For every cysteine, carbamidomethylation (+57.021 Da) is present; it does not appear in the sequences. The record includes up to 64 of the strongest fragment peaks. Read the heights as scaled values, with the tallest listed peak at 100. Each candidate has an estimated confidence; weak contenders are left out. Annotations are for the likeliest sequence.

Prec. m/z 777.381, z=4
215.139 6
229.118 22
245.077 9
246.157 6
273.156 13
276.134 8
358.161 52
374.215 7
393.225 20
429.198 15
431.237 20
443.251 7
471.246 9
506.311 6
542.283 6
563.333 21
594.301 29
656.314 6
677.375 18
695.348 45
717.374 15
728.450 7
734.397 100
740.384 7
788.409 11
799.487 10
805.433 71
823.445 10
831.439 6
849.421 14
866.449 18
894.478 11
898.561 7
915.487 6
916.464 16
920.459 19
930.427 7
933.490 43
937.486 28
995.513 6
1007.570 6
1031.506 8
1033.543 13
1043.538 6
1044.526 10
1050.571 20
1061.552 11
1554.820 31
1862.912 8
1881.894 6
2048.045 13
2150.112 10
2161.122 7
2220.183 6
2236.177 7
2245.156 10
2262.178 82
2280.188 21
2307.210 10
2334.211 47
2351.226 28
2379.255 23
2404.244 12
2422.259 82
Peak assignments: 229.118 is b2, 246.157 is y2, 358.161 is b3, 393.225 is y3, 429.198 is int. DEIA, 443.251 is a4, 471.246 is b4, 506.311 is y4, 542.283 is b5, 563.333 is y5, 677.375 is y6, 717.374 is y7-NH3, 734.397 is y7, 788.409 is y8-NH3, 805.433 is y8, 916.464 is y9-NH3, 933.490 is y9, 1044.526 is y10-NH3, 1061.552 is y10, 1862.912 is y16
Top hit: IDEIATDVDK[+43.0058]TPHAWYFQQAGNGIFAR, probability 85%
Modifications: carbamylation on K10 | Monoisotopic mass: 3105.4944 Da | Share of listed intensity explained: 39% | Bonds covered: 14 of 26 | Protein match: Aspartate carbamoyltransferase (pyrB, A0A156XLZ2) | Location: 270-296 | Precursor neutral mass: 3105.495 Da | Order not shown by the fragments: I1-D2, T6-T11, P12-F17, A26-R27

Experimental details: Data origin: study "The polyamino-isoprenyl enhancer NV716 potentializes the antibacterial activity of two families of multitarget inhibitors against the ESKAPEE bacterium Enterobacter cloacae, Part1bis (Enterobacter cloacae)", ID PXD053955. The origin of the sample is Enterobacter cloacae. Sample conditions: strain: ATCC 23355; material: cell lysate; extract: streptavidin enrichment of click-labelled proteins. Digestion protease: trypsin. Source instrument: Q Exactive Plus. These are deconvoluted peaks, so an ion of higher charge, the precursor included, can appear at its 1+ m/z.